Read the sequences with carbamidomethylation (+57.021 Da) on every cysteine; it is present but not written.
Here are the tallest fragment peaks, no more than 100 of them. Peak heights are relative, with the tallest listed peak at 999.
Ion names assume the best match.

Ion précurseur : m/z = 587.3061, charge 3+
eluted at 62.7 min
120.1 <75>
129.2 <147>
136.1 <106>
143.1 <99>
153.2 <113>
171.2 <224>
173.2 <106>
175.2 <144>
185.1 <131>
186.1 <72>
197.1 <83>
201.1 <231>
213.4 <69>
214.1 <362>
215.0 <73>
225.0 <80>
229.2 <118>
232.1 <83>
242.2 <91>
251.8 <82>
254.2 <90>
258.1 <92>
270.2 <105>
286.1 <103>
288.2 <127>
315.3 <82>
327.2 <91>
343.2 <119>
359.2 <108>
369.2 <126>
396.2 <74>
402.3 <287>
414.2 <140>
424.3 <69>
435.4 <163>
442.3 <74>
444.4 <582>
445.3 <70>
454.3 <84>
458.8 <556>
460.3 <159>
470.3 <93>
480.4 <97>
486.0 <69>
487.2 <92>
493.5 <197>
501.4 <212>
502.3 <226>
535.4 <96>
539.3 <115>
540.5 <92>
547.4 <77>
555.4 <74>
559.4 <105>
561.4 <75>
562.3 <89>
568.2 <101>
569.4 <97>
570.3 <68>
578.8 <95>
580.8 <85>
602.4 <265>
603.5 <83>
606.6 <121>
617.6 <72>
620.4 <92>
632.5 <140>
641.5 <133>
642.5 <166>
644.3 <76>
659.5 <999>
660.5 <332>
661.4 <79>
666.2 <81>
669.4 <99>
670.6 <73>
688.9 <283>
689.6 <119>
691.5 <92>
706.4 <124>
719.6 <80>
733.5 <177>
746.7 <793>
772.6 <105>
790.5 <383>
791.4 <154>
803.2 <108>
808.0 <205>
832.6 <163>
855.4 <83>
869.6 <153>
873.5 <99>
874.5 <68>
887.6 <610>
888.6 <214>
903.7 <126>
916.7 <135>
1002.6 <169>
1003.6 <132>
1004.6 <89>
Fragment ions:
659.5 → y6+
887.6 → y8+
444.4 → y8++
790.5 → y7+
214.1 → b2+
660.5 → y6+ isotope
402.3 → y3+
602.4 → y5+
888.6 → y8+ isotope
501.4 → y4+
1002.6 → y9+
791.4 → y7+ isotope
175.2 → y1+
414.2 → b4+
1003.6 → y9+ isotope
669.4 → b7-H2O+
873.5 → b9+
327.2 → b3+
603.5 → y5+ isotope
486.0 → b10++
874.5 → b9+ isotope
Call: VNLSTATADPMGTVVQR (99%)
Monoisotopic mass: 1758.8934 Da; Mass error: +1.7 ppm; Backbone bonds with an ion: 11 of 16; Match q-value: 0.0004; Species: Toxoplasma gondii

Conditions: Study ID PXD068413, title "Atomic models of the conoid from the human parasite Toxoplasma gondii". Organism of origin: Toxoplasma gondii. The proteins had been digested by trypsin. Spectra from Orbitrap Eclipse. MS2 resolution: low (0.5 m/z tolerance).